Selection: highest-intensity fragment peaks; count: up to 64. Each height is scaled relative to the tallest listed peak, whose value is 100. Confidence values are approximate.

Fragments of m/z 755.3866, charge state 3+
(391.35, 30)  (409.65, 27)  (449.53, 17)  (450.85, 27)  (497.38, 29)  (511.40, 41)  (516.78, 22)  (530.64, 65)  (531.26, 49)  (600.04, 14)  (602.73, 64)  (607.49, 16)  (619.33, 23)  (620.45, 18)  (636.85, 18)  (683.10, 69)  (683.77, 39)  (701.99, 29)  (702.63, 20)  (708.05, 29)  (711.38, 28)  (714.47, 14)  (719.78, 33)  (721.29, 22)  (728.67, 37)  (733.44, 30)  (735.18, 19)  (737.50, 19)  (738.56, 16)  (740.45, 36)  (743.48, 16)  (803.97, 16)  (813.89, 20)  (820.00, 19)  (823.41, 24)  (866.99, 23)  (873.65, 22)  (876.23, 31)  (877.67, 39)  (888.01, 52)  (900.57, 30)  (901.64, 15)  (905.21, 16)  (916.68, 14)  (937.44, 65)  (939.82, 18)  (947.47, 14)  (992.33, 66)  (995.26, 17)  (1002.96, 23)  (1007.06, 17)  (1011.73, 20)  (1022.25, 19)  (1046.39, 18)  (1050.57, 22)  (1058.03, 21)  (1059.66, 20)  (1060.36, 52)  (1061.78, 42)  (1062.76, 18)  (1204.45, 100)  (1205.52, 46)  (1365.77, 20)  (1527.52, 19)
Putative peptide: RLLQPEYC(+57.02)PDPLYEVMLK - very likely
Mods: carbamidomethylation on C8
Molecular formula: C103H162N24O29S2
Calculated mass: 2263.1381 Da
Mass error: -0.1 ppm
Backbone bonds with an ion: 10 of 17
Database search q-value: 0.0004
Protein: Hepatocyte growth factor receptor (MET, P08581)
Protein positions: 1301-1318
Precursor neutral mass: 2263.138 Da
Order not shown by the fragments: R1-Q4, P5-E6, P9-D10, P11-Y13
Ion assignments: 391.35 y3, 619.33 y5, 992.33 y8, 1204.45 y10, 602.73 y10^2, 683.10 y11^2, 1527.52 y12, 877.67 y14^2, 511.40 b4, 737.50 b6, 900.57 b7, 450.85 b7^2, 1060.36 b8, 530.64 b8^2, 636.85 b10^2, 823.41 b13^2, 888.01 b14^2, 937.44 b15^2, 1002.96 b16^2, 1059.66 b17^2, 820.00 y13-H2O^2, 1050.57 b17-H2O^2, 901.64 b7 13C, 1205.52 y10 13C

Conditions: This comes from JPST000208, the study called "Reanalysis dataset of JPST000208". The sample originates from Homo sapiens. The sample: material: cultured cells; health: colorectal cancer; mixed cell lines: SW480 (non-metastatic) and SW620 (metastatic). Protease for the digest: trypsin. Acquired on LTQ Orbitrap Velos. Fragment tolerance: 0.5 m/z.